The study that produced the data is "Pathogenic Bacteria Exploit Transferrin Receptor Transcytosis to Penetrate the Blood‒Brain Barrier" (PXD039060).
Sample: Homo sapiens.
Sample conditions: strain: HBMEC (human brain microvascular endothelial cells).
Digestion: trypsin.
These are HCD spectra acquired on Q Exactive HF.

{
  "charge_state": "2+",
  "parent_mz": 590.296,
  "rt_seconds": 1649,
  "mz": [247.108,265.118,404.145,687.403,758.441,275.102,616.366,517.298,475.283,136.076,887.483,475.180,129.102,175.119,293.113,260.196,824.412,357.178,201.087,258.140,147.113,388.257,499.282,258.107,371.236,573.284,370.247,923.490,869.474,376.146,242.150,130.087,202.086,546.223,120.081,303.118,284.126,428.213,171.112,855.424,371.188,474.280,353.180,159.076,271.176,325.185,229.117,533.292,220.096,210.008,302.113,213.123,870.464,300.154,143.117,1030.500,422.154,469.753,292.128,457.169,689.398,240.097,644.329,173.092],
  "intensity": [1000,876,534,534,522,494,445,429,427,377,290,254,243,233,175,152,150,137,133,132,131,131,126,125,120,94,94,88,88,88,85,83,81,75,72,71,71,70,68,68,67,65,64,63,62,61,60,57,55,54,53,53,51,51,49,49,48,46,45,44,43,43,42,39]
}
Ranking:
1. EYEAAVEQLK: 0.90
Chemical formula: C52H82N12O19; Calculated mass: 1178.5819 Da; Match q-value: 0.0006; Observed mass: 1178.577 Da; Order not fixed by the main ion series: E1-Y2
Fragment assignments:
  129.102 y1-H2O
  130.087 y1-NH3
  136.076 immonium Y
  143.117 internal-AV-CO
  147.113 y1
  171.112 internal-AV
  173.092 internal-EA-CO
  201.087 internal-EA
  229.117 internal-VE
  240.097 internal-EQ-H2O
  242.150 internal-QL
  258.107 internal-EQ
  260.196 y2
  265.118 a2
  275.102 b2-H2O
  293.113 b2
  300.154 internal-AVE
  357.178 internal-VEQ
  370.247 y3-H2O
  388.257 y3
  404.145 b3-H2O
  422.154 b3
  428.213 internal-AVEQ
  475.180 b4-H2O
  499.282 y4-H2O
  517.298 y4
  546.223 b5-H2O
  616.366 y5
  687.403 y6
  758.441 y7
  869.474 y8-H2O
  870.464 y8-NH3
  887.483 y8